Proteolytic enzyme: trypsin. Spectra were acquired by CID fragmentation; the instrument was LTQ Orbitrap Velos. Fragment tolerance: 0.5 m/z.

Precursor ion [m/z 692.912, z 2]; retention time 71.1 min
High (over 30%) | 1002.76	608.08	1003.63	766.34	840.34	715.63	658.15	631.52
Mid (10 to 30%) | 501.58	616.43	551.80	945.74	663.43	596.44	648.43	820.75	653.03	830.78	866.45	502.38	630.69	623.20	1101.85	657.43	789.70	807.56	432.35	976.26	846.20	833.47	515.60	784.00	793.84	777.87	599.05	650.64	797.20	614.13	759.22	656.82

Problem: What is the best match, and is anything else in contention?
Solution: AVLVGDDVTVLKR
Certainty: secure, 99%
Close rivals: none in contention

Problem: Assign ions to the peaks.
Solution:
515.60,y(4)
608.08,y(11)²⁺
715.63,y(6)
830.78,y(7)
945.74,y(8)
1002.76,y(9)
1003.63,y(9) isotope
1101.85,y(10)

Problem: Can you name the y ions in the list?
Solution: y4, y6, y7, y8, y9, y10 and y11.